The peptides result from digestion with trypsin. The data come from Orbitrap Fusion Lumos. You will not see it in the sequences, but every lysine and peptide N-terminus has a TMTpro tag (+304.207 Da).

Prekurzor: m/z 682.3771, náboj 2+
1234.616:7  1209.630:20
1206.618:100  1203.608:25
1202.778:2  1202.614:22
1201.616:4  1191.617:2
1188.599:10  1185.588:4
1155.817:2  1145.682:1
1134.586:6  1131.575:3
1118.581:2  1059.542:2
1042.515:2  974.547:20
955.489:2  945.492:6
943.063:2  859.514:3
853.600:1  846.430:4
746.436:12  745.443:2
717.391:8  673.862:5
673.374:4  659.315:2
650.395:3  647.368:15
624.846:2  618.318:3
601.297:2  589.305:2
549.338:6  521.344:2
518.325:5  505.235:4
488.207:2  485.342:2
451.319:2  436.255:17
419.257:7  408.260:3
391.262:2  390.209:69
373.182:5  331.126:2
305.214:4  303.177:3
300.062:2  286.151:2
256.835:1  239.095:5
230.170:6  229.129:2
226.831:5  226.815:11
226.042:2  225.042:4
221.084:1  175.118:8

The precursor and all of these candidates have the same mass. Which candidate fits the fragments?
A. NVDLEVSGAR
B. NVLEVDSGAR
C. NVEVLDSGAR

(C)
Matched b and y fragment ions: 11 for A, 11 for B and 14 for C.

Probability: 99%
Annotated peaks: 175.118: y1 +R, 303.177: y3 +GA, 390.209: y4 +S, 505.235: y5 +D, 618.318: y6 +L, 717.391: y7 +V, 846.430: y8 +E, 945.492: y9 +V, 419.257: b1 +N, 518.325: b2 +V, 647.368: b3 +E, 746.436: b4 +V, 859.514: b5 +L, 974.547: b6 +D, 229.129: y2-NH3, 286.151: y3-NH3, 373.182: y4-NH3, 488.207: y5-NH3, 601.297: y6-NH3, 391.262: a1, 673.374: prec-H2O++, 673.862: prec-NH3++, 331.126: internal-DSGA, 305.214: whole tag